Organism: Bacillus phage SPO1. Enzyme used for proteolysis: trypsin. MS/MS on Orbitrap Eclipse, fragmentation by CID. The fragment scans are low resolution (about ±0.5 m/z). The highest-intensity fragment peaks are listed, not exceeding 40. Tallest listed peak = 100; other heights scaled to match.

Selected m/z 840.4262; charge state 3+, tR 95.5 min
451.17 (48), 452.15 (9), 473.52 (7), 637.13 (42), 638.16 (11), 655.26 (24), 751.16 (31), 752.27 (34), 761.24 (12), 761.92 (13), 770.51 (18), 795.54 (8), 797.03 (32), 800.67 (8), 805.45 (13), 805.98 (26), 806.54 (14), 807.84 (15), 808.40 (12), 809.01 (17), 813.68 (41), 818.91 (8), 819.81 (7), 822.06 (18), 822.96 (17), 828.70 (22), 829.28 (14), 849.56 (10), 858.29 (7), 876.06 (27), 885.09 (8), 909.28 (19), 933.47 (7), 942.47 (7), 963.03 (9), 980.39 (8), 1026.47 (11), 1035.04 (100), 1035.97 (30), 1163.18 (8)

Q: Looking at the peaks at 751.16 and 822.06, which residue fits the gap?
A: It works out to 70.90, which fits alanine (A) (residue mass 71.04).

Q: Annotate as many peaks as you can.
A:
- y1, 451.17
- y1 isotope, 452.15
- y2, 637.13
- y2 isotope, 638.16
- b10++, 655.26
- y3, 751.16
- b12-H2O++, 761.24
- b12++ or y11-NH3++, 770.51
- b13-H2O++, 797.03
- b13++, 805.98
- y4, 822.06
- y12++, 829.28
- b14++, 849.56
- b15++, 885.09
- y5, 909.28
- y6, 980.39
- b17++, 1035.04

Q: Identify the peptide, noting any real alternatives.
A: [+304.2071]-ALSDGNTAQM[+15.9949]TEASANWK[+304.2071]
Match confidence: firm, 99%

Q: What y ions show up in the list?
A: y1, y2, y3, y4, y5, y6 and y12.

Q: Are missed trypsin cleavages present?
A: No.

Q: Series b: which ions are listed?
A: b10, b13, b14, b15 and b17.

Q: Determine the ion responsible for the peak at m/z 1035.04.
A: At m/z 1035.04 the ion is b17++, which denotes the first 17 residues (ALSDGNTAQMTEASANW), charge 2+.